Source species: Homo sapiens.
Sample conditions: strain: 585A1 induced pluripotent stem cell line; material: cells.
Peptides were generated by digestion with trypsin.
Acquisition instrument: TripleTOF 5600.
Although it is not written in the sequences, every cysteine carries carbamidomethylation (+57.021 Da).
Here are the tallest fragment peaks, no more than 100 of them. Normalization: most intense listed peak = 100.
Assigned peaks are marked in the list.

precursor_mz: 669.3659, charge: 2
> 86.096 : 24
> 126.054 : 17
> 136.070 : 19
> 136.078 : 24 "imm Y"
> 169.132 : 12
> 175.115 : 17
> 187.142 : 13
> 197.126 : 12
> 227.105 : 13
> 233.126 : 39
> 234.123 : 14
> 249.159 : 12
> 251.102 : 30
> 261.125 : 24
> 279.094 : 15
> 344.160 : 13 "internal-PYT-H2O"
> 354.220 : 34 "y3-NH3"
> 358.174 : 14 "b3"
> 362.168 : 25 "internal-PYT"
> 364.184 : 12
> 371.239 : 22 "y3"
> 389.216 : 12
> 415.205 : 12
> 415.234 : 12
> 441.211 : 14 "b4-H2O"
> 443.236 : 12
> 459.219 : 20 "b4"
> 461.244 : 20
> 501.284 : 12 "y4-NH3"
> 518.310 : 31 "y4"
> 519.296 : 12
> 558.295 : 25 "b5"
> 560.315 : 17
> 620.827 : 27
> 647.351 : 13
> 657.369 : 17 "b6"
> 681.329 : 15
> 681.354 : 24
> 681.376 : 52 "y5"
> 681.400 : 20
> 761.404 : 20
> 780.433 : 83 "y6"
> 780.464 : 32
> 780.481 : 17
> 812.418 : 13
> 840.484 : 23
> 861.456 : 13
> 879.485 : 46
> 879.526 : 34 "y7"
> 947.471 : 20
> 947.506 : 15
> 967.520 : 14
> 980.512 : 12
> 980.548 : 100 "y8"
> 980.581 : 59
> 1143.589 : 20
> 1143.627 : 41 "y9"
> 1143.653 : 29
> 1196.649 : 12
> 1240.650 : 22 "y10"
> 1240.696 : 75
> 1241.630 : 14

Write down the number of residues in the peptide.
It contains 11 residues.

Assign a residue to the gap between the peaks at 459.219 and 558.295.
They sit 99.076 apart, and that matches valine (V) (residue mass 99.068).

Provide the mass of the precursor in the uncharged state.
1336.717 Da = 2 × (m/z − 1.00728).

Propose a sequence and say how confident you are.
PPYTVVYFPVR (confident)

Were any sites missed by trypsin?
It has none.

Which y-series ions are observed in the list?
y3, y4, y5, y6, y7, y8, y9 and y10.

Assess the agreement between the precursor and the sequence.
The expected m/z is 669.3663, making the error -0.5 ppm.